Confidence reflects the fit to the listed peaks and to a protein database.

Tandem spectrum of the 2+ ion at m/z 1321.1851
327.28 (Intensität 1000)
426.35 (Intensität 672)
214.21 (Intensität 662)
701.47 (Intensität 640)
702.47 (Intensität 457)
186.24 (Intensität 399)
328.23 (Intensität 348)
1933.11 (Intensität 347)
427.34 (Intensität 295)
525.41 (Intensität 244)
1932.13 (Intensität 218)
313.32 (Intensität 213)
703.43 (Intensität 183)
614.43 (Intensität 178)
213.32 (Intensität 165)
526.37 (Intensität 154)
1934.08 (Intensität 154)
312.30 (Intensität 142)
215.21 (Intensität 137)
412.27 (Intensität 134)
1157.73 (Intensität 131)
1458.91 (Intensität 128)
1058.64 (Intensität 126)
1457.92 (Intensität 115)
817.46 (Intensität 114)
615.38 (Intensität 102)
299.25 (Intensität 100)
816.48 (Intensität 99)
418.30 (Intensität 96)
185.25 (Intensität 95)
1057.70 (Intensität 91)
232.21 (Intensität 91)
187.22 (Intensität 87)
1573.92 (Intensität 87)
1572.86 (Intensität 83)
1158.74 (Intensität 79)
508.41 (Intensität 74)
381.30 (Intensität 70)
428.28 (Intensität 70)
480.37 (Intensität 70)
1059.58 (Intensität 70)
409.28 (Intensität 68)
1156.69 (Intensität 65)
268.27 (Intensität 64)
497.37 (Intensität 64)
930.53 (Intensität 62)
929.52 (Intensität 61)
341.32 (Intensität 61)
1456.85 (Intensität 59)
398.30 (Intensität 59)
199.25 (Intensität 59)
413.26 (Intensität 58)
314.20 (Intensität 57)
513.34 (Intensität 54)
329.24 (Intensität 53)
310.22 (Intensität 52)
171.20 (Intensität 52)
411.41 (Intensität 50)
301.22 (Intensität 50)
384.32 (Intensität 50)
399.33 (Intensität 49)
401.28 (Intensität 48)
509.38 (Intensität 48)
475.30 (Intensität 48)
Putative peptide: NVLVVVSPFDDSNVVQIDSPVWGR (confident)
Formula: C119H185N31O37 | Calculated monoisotopic mass: 2640.3548 Da | Matched intensity: 51% | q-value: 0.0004 | Measured neutral mass: 2640.356 Da
Fragment annotation: 232.21 is y2, 418.30 is y3, 614.43 is y5, 701.47 is y6, 816.48 is y7, 929.52 is y8, 1057.70 is y9, 1156.69 is y10, 1456.85 is y13, 214.21 is b2, 327.28 is b3, 426.35 is b4, 525.41 is b5, 401.28 is y3-NH3, 310.22 is b3-NH3, 409.28 is b4-NH3, 508.41 is b5-NH3, 186.24 is a2, 299.25 is a3, 398.30 is a4, 497.37 is a5, 1157.73 is a11, 1457.92 is a14

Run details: Sample source (organism): Apis mellifera. For digestion, trypsin was used. Recorded with HCD fragmentation (instrument: Orbitrap Exploris 240). Fragment tolerance: 0.5 m/z.